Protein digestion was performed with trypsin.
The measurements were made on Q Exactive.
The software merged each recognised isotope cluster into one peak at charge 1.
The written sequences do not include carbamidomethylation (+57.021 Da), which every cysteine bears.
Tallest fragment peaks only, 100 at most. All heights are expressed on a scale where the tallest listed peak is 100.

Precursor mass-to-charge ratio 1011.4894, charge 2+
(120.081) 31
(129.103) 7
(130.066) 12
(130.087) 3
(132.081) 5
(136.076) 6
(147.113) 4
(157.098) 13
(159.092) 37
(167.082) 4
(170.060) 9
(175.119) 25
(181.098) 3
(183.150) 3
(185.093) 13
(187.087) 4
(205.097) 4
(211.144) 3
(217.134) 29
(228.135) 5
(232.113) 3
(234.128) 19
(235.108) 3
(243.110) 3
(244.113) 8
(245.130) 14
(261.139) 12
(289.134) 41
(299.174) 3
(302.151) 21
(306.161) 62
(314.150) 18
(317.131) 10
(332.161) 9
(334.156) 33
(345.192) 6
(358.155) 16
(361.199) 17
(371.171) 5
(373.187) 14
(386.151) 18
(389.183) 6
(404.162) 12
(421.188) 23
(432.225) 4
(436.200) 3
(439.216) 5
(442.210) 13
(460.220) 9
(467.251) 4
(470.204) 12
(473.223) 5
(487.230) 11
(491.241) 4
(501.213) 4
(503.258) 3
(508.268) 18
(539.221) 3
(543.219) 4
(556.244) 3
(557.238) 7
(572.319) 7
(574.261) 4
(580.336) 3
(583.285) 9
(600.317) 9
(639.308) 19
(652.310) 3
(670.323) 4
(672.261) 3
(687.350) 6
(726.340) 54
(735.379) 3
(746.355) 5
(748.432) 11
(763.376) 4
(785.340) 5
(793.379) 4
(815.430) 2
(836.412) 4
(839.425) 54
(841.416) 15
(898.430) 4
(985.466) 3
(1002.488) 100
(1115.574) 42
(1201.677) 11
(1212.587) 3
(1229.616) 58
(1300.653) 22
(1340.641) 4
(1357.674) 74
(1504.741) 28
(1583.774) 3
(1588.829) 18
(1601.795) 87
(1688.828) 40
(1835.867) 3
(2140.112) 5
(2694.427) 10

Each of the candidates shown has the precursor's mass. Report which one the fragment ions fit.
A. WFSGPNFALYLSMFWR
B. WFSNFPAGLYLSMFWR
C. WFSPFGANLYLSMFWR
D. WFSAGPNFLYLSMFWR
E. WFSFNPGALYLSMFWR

WFSPFGANLYLSMFWR, choice C.

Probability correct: 99%
Peaks accounted for:
* 1002.488 = y7
* 1601.795 = y13
* 1357.674 = y11
* 306.161 = a2
* 1229.616 = y9
* 726.340 = y5
* 839.425 = y6
* 1115.574 = y8
* 1688.828 = y14
* 159.092 = imm(W)
* 334.156 = b2
* 120.081 = imm(F)
* 217.134 = int PF-CO
* 1504.741 = y12
* 175.119 = y1
* 421.188 = b3
* 1300.653 = y10
* 302.151 = int PFG
* 639.308 = y4
* 508.268 = y3
* 314.150 = int FSP-H2O
* 361.199 = y2
* 245.130 = int PF
* 373.187 = int PFGA
* 185.093 = int SP
* 157.098 = int SP-CO
* 487.230 = int PFGAN
* 600.317 = int PFGANL
* 332.161 = int FSP
* 136.076 = imm(Y)
* 389.183 = int SPFG
* 228.135 = int NL
* 491.241 = y3-NH3
* 167.082 = int SP-H2O
* 836.412 = y14-NH3^2
* 1340.641 = y11-NH3
* 205.097 = int FG
* 243.110 = int GAN
* 1212.587 = y9-NH3
* 299.174 = int ANL
* 1583.774 = y13-H2O
* 235.108 = int FS
* 985.466 = y7-NH3